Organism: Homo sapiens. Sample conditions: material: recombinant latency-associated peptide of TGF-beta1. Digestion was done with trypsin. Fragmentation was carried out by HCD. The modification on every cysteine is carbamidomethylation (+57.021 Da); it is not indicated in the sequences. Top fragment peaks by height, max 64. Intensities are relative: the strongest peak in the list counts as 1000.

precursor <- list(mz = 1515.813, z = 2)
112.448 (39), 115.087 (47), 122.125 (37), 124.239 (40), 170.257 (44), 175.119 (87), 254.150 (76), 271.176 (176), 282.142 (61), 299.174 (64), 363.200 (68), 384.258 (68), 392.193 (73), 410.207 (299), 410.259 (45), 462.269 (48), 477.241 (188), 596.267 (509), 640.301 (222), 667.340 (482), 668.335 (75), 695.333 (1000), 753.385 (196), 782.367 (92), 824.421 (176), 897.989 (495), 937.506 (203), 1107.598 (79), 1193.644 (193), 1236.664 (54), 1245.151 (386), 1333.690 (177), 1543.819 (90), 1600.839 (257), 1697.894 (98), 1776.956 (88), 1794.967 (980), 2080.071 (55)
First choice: LR(cit)LASPPSQGEVPPGPLPEAVLALYNSTR
Reliability: secure, 99%
Formula: C136H220N36O42
Share of listed intensity explained: 66%
Bond coverage: 18 of 28
From protein: Transforming growth factor beta-1 proprotein (TGFB1, P01137)
Species: Homo sapiens
Residues whose order the peaks leave open: L1-R2, A4-S5, P6-Q9, G10-V12, P16-L17, A20-V21, S27-T28
Peak annotations:
ion	m/z
y1	175.119
y3	363.200
y4	477.241
y5	640.301
y6	753.385
y7	824.421
y8	937.506
y10	1107.598
y14	1543.819
y15	1600.839
y20	2080.071
y24²⁺	1245.151
b2	271.176
b3	384.258
b12	1236.664
b13	1333.690
b17	1697.894
b18	1794.967
b18²⁺	897.989
b2-NH3	254.150
b18-H2O	1776.956
int. SPP	282.142
int. PPGPL	462.269
int. PPSQGE	596.267